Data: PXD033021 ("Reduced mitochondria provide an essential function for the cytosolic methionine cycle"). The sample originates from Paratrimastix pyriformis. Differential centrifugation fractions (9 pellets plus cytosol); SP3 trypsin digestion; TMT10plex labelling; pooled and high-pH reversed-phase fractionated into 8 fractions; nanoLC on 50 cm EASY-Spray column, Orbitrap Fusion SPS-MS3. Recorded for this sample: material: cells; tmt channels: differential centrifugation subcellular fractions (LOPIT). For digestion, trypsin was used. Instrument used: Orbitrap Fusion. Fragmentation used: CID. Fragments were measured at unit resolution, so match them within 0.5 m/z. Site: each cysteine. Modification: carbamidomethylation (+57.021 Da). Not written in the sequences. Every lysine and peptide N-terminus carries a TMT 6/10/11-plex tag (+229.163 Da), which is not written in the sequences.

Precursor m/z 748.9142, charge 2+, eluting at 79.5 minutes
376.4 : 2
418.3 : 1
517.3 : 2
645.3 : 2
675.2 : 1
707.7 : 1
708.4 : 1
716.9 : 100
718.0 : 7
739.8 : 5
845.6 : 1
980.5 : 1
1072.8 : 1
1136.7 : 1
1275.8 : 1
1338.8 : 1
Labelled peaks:
mz,ion
376.4,y1+
418.3,b2+
517.3,b3+
645.3,b4+
845.6,b6+
739.8,precursor-H2O++
Peptide: MGVQLSM[Oxidation]EK - 90%
Mods: oxidation on M7
Molecular formula: C58[13C]8H115N13[15N]2O19S2
Precursor error: -0.4 ppm
Matched intensity: 10%
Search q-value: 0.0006
Protein: BOS complex subunit NCLN (PAPYR_1996, A0ABQ8UQJ0)
Location: 287-295
Organism: Paratrimastix pyriformis
Observed mass: 1495.814 Da